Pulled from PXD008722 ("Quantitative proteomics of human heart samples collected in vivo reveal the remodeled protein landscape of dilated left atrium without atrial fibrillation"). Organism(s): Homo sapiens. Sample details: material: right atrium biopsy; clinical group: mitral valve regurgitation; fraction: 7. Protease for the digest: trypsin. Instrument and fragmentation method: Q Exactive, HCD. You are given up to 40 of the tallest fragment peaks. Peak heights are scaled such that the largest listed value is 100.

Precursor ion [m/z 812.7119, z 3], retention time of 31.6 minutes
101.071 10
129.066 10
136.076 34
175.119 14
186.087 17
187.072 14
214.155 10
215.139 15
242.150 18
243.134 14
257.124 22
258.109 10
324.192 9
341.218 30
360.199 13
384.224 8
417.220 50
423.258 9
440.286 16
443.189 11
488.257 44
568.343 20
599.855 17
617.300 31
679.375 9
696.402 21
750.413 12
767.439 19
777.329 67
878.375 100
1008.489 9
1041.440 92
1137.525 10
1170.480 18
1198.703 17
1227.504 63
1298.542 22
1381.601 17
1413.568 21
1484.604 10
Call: QLVVQQAGQADAGEYTC[+57.0215]EAGGQR
Estimated confidence: secure
PTMs: carbamidomethylation on C17
Calculated mass: 2435.1136 Da
Mass error: +0.1 ppm
Intensity explained: 88%
Bonds covered: 19 of 22
Protein match: Obscurin (OBSCN, Q5VST9)
Location: 1314-1336
Taxon: Homo sapiens
Peak assignments:
y1	175.119
y3	360.199
y4	417.220
y5	488.257
y6	617.300
y7	777.329
y8	878.375
y9	1041.440
y10	1170.480
y11	1227.504
y12	1298.542
y13	1413.568
y14	1484.604
b2	242.150
b3	341.218
b4	440.286
b5	568.343
b6	696.402
b7	767.439
b3-NH3	324.192
b4-NH3	423.258
b6-NH3	679.375
b7-NH3	750.413
a1	101.071
a2	214.155
internal AG	129.066
internal GQ	186.087
internal AD	187.072
internal QQ	257.124
internal ADA	258.109
immonium Y	136.076